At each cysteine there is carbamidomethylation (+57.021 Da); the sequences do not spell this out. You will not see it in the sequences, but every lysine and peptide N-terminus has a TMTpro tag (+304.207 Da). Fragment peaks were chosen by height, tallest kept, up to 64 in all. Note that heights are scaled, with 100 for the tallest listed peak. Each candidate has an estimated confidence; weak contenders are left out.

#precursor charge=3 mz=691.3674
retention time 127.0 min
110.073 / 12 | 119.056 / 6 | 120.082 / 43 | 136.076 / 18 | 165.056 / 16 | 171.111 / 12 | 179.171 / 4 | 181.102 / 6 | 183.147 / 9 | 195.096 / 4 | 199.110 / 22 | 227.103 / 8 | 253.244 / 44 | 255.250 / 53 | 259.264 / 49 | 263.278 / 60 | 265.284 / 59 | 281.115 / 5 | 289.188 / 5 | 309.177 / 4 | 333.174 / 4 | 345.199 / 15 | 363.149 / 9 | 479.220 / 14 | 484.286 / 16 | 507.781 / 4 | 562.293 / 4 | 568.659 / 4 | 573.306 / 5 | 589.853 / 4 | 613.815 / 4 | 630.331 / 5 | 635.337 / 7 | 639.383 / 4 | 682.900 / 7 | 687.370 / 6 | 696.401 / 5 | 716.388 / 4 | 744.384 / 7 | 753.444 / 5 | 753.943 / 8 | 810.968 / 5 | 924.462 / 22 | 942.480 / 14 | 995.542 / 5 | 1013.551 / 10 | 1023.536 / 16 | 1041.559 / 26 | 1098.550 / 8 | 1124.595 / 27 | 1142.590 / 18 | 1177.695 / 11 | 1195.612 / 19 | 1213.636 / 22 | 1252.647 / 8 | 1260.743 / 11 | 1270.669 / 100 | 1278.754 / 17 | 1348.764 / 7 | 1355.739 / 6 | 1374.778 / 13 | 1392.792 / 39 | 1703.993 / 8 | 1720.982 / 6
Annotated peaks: 479.220 y4, 573.306 b2 +MH, 630.331 b3 +G, 687.370 b4 +G, 744.384 b5 +G, 942.480 b7 +PT, 1041.559 b8 +V, 1142.590 b9 +T, 1213.636 b10 +A, 1270.669 b11 +G, 1013.551 y10-H2O, 924.462 b7-H2O, 1023.536 b8-H2O, 1124.595 b9-H2O, 1195.612 b10-H2O, 1252.647 b11-H2O, 716.388 a5, 110.073 immonium H, 136.076 immonium Y
Peptide call: MHGGGPTVTAGLPLPEAY
ID confidence: almost certain
Elemental formula: C87[13C]7H147N21[15N]2O27S; Precursor mass error: +3.4 ppm; Share of listed intensity explained: 35%; Bonds covered: 10 of 17; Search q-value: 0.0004; Measured neutral mass: 2071.080 Da; Cleavage: one end was not made by the enzyme; Order not shown by the fragments: M1-H2, P6-T7, L12-L14, P15-Y18

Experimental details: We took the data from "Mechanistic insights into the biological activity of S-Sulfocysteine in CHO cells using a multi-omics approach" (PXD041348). Species of origin: Cricetulus griseus. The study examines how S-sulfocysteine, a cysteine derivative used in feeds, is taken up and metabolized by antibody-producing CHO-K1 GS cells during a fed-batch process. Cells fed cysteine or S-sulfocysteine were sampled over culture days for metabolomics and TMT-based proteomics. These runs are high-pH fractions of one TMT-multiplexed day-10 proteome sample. Sample conditions: run type: fraction series; strain: CHO-K1 GS; material: cells; extract: tryptic peptides, high pH reversed-phase fraction; fraction: fraction 3. Protease used: trypsin. These spectra were measured on timsTOF Pro.